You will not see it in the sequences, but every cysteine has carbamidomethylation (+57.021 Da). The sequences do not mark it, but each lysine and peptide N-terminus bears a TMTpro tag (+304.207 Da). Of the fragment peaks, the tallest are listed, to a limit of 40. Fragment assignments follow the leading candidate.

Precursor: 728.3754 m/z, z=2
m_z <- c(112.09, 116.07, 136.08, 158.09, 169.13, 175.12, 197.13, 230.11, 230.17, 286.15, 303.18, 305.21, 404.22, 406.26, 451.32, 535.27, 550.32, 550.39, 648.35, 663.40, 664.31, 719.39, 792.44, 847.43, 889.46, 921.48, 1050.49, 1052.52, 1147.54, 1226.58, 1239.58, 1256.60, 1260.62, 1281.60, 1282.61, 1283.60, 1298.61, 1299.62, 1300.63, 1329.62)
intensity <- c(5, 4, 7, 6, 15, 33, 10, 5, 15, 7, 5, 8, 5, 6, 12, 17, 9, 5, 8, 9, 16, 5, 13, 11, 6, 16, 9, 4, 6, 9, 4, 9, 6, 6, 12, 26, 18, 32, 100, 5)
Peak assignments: y1 = 175.12 | y2 = 303.18 | y3 = 404.22 | y4 = 535.27 | y5 = 664.31 | y9 = 1050.49 | b1 = 406.26 | b3 = 550.32 | b4 = 663.40 | b5 = 792.44 | b6 = 921.48 | b7 = 1052.52 | y1-NH3 = 158.09 | y2-NH3 = 286.15 | R-NH3 immonium = 112.09 | cleaved tag = 305.21
Plausible peptides:
1. TGSLEEMTQR: very high
Monoisotopic mass: 1454.7360 Da
Precursor error: +0.2 ppm
Intensity explained: 33%
Bonds covered: 8 of 9
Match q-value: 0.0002
Species: Homo sapiens

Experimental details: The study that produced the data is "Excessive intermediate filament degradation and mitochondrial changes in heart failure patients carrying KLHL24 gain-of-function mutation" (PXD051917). Origin (species): Homo sapiens. Proteolysis was carried out with trypsin. The mass spectrometer used was Orbitrap Exploris 480, with HCD as the fragmentation method.